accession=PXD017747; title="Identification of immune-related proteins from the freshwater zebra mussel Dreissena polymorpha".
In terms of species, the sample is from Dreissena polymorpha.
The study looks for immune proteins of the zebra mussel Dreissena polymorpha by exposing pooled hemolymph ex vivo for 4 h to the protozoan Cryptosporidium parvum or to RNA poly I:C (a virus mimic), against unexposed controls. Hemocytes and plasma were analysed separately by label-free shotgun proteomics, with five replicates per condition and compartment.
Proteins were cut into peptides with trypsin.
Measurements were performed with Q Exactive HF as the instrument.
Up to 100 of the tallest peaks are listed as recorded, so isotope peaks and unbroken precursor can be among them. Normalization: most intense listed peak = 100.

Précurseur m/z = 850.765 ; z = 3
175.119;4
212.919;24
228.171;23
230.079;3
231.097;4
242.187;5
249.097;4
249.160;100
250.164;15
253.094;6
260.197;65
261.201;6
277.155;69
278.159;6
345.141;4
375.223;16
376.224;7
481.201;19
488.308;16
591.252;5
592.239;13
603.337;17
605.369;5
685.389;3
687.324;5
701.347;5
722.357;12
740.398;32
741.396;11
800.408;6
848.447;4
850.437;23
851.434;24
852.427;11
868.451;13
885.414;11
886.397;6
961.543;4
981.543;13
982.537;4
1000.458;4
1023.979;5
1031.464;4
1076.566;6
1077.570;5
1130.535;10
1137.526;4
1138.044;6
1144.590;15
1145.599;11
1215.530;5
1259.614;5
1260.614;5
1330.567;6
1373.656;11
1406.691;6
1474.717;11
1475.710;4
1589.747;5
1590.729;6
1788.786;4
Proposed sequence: YIVKTENLDTNDYLQHDIDLK
Chance of being right: 99%
Other contenders: nothing close
Modifications: none | Theoretical neutral mass: 2549.2649 Da | Bonds covered: 16 of 20 | Observed mass: 2549.273 Da | Residues whose order the peaks leave open: Y1-I2, V3-K4, E6-N7, L20-K21
Peak identities:
ion	m/z
y2 +LK	260.197
y3 +D	375.223
y4 +I	488.308
y5 +D	603.337
y6 +H	740.398
y7 +Q	868.451
y8 +L	981.543
y9 +Y	1144.590
y10 +D	1259.614
y11 +N	1373.656
y12 +T	1474.717
y13 +D	1589.747
y17 2+	1023.979
b2 +YI	277.155
b5 +VKT	605.369
b7 +EN	848.447
b8 +L	961.543
b9 +D	1076.566
b12 +TND	1406.691
y2-H2O	242.187
b19-NH3 2+	1137.526
a2	249.160
internal VK	228.171
internal ND	230.079
internal TE	231.097
internal HD	253.094
internal TEN	345.141
internal HDID	481.201
a2 isotope	250.164
y2 isotope	261.201
b2 isotope	278.159
y3 isotope	376.224
y6 isotope	741.396
b9 isotope	1077.570
y9 isotope	1145.599
y10 isotope	1260.614
y12 isotope	1475.710